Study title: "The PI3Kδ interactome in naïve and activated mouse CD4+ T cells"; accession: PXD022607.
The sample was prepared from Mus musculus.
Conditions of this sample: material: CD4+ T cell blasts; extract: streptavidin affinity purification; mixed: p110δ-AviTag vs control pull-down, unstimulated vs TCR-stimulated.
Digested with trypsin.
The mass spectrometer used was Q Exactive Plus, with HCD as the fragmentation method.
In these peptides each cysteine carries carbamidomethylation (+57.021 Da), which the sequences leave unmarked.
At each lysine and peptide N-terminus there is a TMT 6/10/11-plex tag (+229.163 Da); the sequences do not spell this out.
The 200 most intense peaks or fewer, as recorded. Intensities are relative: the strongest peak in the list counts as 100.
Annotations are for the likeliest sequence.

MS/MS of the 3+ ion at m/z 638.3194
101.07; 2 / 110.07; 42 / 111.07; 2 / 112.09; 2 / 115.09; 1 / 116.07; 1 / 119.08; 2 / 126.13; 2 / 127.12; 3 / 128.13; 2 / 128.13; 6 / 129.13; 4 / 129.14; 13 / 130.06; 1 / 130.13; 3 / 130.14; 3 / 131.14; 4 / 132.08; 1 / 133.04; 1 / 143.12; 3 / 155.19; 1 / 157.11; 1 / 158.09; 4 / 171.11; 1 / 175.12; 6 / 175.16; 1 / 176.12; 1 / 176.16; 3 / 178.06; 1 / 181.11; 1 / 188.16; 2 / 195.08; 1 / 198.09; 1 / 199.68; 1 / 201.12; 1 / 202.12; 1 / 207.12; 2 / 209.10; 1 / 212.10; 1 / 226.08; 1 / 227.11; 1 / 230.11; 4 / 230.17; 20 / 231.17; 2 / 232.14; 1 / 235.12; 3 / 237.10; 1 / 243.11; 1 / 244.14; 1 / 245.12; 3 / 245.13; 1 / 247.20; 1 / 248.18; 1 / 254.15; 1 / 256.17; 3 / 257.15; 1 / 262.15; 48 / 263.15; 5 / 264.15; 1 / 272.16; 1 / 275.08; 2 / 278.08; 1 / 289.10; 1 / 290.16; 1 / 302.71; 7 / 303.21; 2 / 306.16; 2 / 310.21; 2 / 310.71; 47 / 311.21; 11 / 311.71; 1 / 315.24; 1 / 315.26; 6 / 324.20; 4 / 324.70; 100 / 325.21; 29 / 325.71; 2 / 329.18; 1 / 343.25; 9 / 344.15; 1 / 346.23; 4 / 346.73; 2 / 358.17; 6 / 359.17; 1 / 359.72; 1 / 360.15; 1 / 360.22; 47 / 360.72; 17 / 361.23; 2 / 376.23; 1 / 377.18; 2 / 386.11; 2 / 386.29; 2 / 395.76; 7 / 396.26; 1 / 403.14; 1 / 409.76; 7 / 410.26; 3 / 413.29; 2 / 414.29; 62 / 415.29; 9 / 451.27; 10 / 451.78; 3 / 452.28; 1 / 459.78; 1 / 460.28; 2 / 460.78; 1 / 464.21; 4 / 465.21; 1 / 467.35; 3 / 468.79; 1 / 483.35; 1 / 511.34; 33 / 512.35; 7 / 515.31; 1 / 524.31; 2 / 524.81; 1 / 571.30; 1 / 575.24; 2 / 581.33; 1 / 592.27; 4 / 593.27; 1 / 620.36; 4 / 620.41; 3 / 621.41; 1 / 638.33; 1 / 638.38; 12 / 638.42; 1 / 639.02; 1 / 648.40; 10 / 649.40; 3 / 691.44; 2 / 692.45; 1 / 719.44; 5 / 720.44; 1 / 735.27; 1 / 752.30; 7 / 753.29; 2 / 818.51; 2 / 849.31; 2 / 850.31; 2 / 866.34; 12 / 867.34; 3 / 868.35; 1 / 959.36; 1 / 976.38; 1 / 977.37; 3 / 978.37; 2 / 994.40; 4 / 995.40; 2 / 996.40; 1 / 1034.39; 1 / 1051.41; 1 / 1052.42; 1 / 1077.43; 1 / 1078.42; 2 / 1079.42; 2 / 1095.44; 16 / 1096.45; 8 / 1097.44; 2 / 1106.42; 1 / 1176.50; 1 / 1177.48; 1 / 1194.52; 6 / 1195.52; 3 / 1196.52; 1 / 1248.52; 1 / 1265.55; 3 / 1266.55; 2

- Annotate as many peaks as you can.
  101.07 (imm. Q), 110.07 (imm. H), 111.07 (imm. H 13C), 112.09 (imm. R-NH3), 126.13 (reporter), 127.12 (reporter), 128.13 (reporter), 128.13 (reporter), 129.13 (reporter), 129.14 (reporter), 130.13 (reporter), 130.14 (reporter), 131.14 (reporter), 133.04 (imm. C(cam)), 143.12 (internal AV-CO), 157.11 (y1-H2O), 158.09 (y1-NH3), 171.11 (internal AV), 175.12 (y1), 176.12 (y1 13C), 181.11 (internal HA-CO), 201.12 (internal VT), 202.12 (internal TQ-CO), 207.12 (internal PH-CO), 209.10 (internal HA), 212.10 (internal TQ-H2O), 230.11 (internal TQ), 230.17 (whole tag), 231.17 (whole tag 13C), 235.12 (internal PH), 243.11 (internal QN), 244.14 (y2-H2O), 245.12 (y2-NH3), 254.15 (internal AVT-H2O), 262.15 (y2), 263.15 (y2 13C), 272.16 (internal AVT), 275.08 (internal NC), 289.10 (internal CQ), 306.16 (internal APH), 315.26 (a1), 324.70 (b4 2+), 325.21 (b4 2+ 13C), 325.71 (b4 2+ 13C2), 329.18 (internal VTQ), 343.25 (b1), 344.15 (internal TQN), 360.15 (y3-NH3), 360.22 (b5 2+), 360.72 (b5 2+ 13C), 361.23 (b5 2+ 13C2), 377.18 (y3), 386.29 (a2), 403.14 (internal QNC), 409.76 (b6 2+), 410.26 (b6 2+ 13C), 414.29 (b2), 415.29 (b2 13C), 451.27 (b7-H2O 2+), 451.78 (b7-H2O 2+ 13C), 452.28 (b7-H2O 2+ 13C2), 460.28 (b7 2+), 460.78 (b7 2+ 13C), 464.21 (y4), 465.21 (y4 13C), 483.35 (a3), 511.34 (b3), 512.35 (b3 13C), 515.31 (b8-H2O 2+), 524.31 (b8 2+), 524.81 (b8 2+ 13C), 575.24 (y5-NH3), 581.33 (b9 2+), 592.27 (y5), 593.27 (y5 13C), 620.41 (a4), 621.41 (a4 13C), 648.40 (b4), 649.40 (b4 13C), 691.44 (a5), 692.45 (a5 13C), 719.44 (b5), 720.44 (b5 13C), 735.27 (y6-NH3), 752.30 (y6), 818.51 (b6), 849.31 (y7-NH3), 850.31 (y7-NH3 13C), 866.34 (y7), 867.34 (y7 13C), 868.35 (y7 13C2), 976.38 (y8-H2O), 977.37 (y8-NH3), 994.40 (y8), 995.40 (y8 13C), 996.40 (y8 13C2), 1077.43 (y9-H2O), 1078.42 (y9-NH3), 1079.42 (y9-NH3 13C), 1095.44 (y9), 1096.45 (y9 13C), 1097.44 (y9 13C2), 1176.50 (y10-H2O), 1177.48 (y10-NH3), 1194.52 (y10), 1195.52 (y10 13C), 1196.52 (y10 13C2), 1248.52 (y11-NH3), 1265.55 (y11), 1266.55 (y11 13C)

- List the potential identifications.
  IAPHAVTQNCQSDSR (99%)

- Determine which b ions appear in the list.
  b1, b2, b3, b4, b5, b6, b7, b8 and b9.